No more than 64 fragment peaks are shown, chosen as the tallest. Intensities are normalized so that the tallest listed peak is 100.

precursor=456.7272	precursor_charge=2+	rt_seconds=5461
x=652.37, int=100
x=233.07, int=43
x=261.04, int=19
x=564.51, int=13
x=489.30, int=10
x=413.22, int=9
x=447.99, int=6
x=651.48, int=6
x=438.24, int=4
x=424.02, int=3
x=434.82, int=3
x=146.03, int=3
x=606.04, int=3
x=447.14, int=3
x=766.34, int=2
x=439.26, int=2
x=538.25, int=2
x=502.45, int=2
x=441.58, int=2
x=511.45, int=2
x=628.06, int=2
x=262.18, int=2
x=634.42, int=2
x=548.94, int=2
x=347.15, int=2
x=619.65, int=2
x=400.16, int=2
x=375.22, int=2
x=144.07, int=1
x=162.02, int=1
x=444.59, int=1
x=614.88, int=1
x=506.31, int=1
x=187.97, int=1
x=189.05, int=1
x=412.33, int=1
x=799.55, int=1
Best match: (+26)-SFYNLDK
How sure: likely
Other candidates: none close
Neutral mass: 911.440 Da
Ions assigned: a2 233.07; b2 261.04; y2 262.18; y3 375.22; prec-H2O++ 447.99; y4 489.30; b4 538.25; b5 651.48; y5 652.37; b6 766.34

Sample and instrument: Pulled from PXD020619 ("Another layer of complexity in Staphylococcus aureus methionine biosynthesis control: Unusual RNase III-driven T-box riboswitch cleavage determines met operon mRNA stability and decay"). Source species: Staphylococcus aureus subsp. aureus str. Newman. The digestion used trypsin. Peptide fragmentation: CID. Fragment m/z values are accurate only to about 0.5.